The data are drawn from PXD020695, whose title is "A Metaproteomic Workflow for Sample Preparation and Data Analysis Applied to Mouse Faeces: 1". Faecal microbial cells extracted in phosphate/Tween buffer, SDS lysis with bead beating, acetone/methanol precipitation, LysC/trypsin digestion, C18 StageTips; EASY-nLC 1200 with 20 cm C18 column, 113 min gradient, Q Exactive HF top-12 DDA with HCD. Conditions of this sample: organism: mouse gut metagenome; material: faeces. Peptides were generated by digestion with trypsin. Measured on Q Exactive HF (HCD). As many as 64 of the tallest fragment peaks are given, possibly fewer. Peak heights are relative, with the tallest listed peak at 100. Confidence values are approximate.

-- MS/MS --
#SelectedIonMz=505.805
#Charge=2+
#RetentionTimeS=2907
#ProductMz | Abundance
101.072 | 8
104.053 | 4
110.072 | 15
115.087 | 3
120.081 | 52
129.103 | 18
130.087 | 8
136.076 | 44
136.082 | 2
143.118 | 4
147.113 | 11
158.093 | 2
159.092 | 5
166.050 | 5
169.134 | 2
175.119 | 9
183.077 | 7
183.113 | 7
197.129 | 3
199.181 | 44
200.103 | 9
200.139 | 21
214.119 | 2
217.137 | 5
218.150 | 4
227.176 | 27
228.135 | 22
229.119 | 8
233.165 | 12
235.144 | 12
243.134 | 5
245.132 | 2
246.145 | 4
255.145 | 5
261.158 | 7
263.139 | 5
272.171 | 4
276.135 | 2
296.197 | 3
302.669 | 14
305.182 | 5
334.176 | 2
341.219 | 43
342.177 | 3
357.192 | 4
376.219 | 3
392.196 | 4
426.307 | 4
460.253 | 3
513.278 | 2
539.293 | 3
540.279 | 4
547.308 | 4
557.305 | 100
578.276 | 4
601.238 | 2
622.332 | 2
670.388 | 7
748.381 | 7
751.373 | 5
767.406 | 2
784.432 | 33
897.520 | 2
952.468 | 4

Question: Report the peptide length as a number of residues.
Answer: Length: 9 residues.

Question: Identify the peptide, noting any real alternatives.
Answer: LLNIPTSPR
Confidence: 0.99
Close rivals: n/a

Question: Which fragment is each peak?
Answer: 175.119 y1, 272.171 y2, 460.253 y4, 557.305 y5, 670.388 y6, 784.432 y7, 897.520 y8, 227.176 b2, 341.219 b3, 158.093 y1-NH3, 255.145 y2-NH3, 342.177 y3-NH3, 539.293 y5-H2O, 540.279 y5-NH3, 767.406 y7-NH3, 199.181 a2, 200.139 internal LN-CO, 228.135 internal LN

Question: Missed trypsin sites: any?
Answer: The peptide contains none.

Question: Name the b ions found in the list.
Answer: b2 and b3.